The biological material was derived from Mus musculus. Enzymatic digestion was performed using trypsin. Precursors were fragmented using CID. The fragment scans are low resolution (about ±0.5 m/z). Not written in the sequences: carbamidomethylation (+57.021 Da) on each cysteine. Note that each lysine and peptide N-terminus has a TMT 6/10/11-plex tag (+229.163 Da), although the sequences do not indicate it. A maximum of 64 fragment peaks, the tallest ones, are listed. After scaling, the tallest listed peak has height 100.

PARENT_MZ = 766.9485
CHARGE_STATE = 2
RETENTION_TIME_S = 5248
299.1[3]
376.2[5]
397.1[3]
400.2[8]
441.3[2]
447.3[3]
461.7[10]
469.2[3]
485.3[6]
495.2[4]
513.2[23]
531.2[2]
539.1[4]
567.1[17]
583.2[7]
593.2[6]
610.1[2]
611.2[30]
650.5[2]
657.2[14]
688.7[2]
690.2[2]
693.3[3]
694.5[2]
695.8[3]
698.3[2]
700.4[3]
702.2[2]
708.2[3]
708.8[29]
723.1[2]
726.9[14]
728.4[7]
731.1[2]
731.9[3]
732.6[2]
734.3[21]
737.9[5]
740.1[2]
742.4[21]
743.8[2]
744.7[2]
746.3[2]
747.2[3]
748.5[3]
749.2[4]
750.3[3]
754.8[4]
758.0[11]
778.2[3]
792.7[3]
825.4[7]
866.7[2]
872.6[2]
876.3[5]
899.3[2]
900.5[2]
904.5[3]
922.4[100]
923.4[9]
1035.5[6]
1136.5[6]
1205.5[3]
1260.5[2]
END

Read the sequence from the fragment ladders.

Converting the precursor at m/z 766.9485 (2+) to neutral mass gives 1531.882 Da.

Beginning at water plus a proton (19.018), read the y ions from the C-terminus:
y1 376.2: +357.2 = K(+229.16)
y2 447.3: +71.1 = A
y4 657.2: +209.9 = a mass that would fit L/I + P
y5 728.4: +71.2 = A
y6 825.4: +97.0 = P
y7 922.4: +97.0 = P
y8 1035.5: +113.1 = L/I
y9 1136.5: +101.0 = T
Step from the final y ion to the whole peptide (MH+): 396.4 = a stretch of undetermined residues

Reading the b ions from the N-terminus, with a proton (1.007) as the start:
b 397.1: +396.1 = a stretch of undetermined residues
b 611.2: +214.1 = a mass that would fit D + V, or L/I + T
b 708.2: +97.0 = P
b 876.3: +168.1 = a mass that would fit A + P

From these steps alone: {396.1}TLPPA{209.9}AK. Read L as L or I.

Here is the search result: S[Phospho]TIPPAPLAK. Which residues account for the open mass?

[TMT6plex]-S[Phospho] accounts for the 396.1 gap (calc. 396.161).
PL accounts for the 209.9 gap (calc. 210.137).
Peptide mass: 1531.878 Da (calculated).

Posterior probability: 99%
Ions assigned: {"y1": 376.2, "y2": 447.3, "y4": 657.2, "y5": 728.4, "y6": 825.4, "y7": 922.4, "y7++": 461.7, "y8": 1035.5, "y9": 1136.5, "b1": 397.1, "b3": 611.2, "b4": 708.2, "b6": 876.3, "y7-H2O": 904.5, "b2-H3PO4": 400.2, "b3-H3PO4": 513.2, "b3-H2O": 593.2, "b4-H3PO4": 610.1, "b4-H2O": 690.2, "b6-H3PO4": 778.2, "a3": 583.2, "precursor-H2O++": 758.0, "y7 M+1": 923.4}